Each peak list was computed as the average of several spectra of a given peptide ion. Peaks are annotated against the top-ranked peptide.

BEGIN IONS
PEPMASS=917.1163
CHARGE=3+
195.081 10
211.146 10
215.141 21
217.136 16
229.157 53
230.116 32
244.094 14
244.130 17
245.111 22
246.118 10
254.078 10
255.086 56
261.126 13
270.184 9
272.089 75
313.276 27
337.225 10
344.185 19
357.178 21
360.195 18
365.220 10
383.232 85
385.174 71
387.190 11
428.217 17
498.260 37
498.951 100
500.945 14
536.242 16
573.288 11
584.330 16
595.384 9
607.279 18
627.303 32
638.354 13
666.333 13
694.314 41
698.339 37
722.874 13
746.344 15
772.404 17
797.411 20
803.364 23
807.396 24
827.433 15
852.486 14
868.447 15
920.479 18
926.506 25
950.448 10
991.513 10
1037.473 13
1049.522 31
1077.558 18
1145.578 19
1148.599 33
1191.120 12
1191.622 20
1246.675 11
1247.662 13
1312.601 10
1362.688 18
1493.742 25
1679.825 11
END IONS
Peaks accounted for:
- a2, 244.09
- b2-H2O, 254.08
- b2, 272.09
- a3, 357.18
- b3, 385.17
- y3-H2O, 387.19
- b4, 498.26
- y4, 536.24
- y5, 607.28
- b5, 627.30
- y6, 694.31
- b6, 698.34
- b7, 797.41
- y7, 807.40
- b8, 868.45
- y8, 920.48
- y9, 1049.52
- y10, 1148.60
- y11, 1247.66
- y12, 1362.69
- y13, 1493.74
- y15, 1679.83
Peptide: (fo)-DQIIEAVAAMSVMDVVELISAMEEK, probability 99%
Organism: Escherichia coli

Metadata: Sample: Escherichia coli. Peptide fragmentation: HCD.